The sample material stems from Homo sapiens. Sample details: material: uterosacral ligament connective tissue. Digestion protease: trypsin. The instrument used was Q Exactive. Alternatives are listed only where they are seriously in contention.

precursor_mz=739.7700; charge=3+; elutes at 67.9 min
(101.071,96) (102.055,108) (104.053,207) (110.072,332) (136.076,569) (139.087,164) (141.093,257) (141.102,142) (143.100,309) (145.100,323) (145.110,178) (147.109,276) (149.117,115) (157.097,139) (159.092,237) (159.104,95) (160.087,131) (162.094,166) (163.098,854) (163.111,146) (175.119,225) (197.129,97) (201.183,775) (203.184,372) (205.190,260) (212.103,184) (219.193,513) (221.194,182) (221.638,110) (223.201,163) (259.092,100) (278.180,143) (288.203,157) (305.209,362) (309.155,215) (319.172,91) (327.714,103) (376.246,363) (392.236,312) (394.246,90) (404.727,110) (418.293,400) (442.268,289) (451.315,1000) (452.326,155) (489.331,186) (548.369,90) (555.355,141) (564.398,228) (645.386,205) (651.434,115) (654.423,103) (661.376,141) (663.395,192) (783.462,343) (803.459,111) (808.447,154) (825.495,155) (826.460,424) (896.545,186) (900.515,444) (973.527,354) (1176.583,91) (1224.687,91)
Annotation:
m/z 102.06: imm. E
m/z 110.07: imm. H
m/z 175.12: y1
m/z 221.64: b1++
m/z 278.18: b2++
m/z 288.20: y2
m/z 305.21: cleaved tag
m/z 309.16: internal PPN
m/z 327.71: b3++
m/z 392.24: b4++
m/z 442.27: b1
m/z 555.36: b2
m/z 654.42: b3
m/z 661.38: y12++
m/z 783.46: b4
m/z 803.46: y7
m/z 896.55: b5
m/z 900.52: y8
m/z 1224.69: y11
Interpretation: (+304.21)-HLVEIPPNLPSSLVELR
Confidence: very high, 99%
Mods: an iTRAQ 8-plex tag on the N-terminus
Monoisotopic mass: 2216.2836 Da
Explained intensity: 25%
Cleavages seen: 10 of 16
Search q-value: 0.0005
Protein match: Biglycan (BGN, P21810)
Position in protein: 149-165
Species: Homo sapiens
Neutral mass: 2216.288 Da
Residues whose order the peaks leave open: P7-L9, S11-E15